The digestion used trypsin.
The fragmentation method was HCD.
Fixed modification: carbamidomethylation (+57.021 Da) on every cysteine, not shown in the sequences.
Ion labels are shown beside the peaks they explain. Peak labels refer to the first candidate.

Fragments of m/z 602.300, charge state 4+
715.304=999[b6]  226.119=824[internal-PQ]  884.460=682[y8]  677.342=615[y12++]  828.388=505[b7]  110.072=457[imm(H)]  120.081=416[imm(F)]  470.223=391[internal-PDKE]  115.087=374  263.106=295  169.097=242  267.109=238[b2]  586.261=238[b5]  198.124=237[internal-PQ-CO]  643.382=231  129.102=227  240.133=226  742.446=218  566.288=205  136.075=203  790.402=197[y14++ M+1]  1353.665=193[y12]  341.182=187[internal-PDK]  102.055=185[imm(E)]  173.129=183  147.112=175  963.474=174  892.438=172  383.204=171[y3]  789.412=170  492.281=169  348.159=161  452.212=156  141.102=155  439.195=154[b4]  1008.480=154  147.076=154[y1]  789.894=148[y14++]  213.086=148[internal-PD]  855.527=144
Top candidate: HEATFELPQPDKEPGTVFHVQ
How sure: 90%
Monoisotopic mass: 2405.1652 Da
Matched intensity: 64%
Bond coverage: 9 of 20
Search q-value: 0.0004
Measured neutral mass: 2405.171 Da
Residues whose order the peaks leave open: H1-E2, A3-T4, P8-Q9, P10-E13, P14-F18, H19-V20